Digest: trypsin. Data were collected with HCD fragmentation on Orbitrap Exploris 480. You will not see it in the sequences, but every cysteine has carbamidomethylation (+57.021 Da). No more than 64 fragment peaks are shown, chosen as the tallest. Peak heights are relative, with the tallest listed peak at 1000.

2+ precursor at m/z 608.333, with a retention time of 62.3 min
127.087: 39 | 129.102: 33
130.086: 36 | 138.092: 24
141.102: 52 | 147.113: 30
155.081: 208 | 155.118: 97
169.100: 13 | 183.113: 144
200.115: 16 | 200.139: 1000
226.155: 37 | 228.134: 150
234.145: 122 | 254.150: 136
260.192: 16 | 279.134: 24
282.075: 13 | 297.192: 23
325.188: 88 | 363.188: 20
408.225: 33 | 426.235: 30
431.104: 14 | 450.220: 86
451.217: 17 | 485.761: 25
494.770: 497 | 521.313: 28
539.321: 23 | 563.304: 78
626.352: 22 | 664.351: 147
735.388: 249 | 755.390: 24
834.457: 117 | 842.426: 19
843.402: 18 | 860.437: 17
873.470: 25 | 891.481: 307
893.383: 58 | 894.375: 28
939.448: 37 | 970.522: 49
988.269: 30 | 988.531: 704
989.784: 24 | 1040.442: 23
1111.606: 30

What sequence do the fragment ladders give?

A precursor at m/z 608.333 with charge 2+ means a neutral mass of 1214.651 Da.

The y ions, taken from the C-terminus, build up from water plus a proton (19.018):
y1 147.113: +128.095 = K
y2 234.145: +87.032 = S
y3 363.188: +129.043 = E
y4 450.220: +87.032 = S
y5 563.304: +113.084 = L/I
y6 664.351: +101.047 = T
y7 735.388: +71.037 = A
y8 834.457: +99.069 = V
y9 891.481: +57.024 = G
y10 988.531: +97.050 = P
Step from the last y ion to MH+: 227.13 = a gap that could be A + R, or L/I + N, or Q + V

The b series goes from the N-terminus, and its starting value is a proton (1.007):
b2 228.134: +227.127 = a gap that could be A + R, or L/I + N, or Q + V
b3 325.188: +97.054 = P

These steps get as far as [gap 227.127]PGVATLSESK, leaving the gaps open. I and L are not distinguished.

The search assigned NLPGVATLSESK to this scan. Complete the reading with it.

227.127 = NL (calculated 227.127)
Peptide mass: 1214.651 Da (calculated).

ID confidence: 0.99
What each peak is: 127.087 int(PG-CO) | 129.102 y1-H2O+ | 130.086 y1-NH3+ | 147.113 y1+ | 155.081 int(PG) | 200.139 a2+ | 228.134 b2+ | 234.145 y2+ | 254.150 int(PGV) | 297.192 a3+ | 325.188 b3+ | 363.188 y3+ | 426.235 int(PGVAT) | 450.220 y4+ | 485.761 y10-H2O++ | 494.770 y10++ | 539.321 int(PGVATL) | 563.304 y5+ | 664.351 y6+ | 735.388 y7+ | 834.457 y8+ | 873.470 y9-H2O+ | 891.481 y9+ | 970.522 y10-H2O+ | 988.531 y10+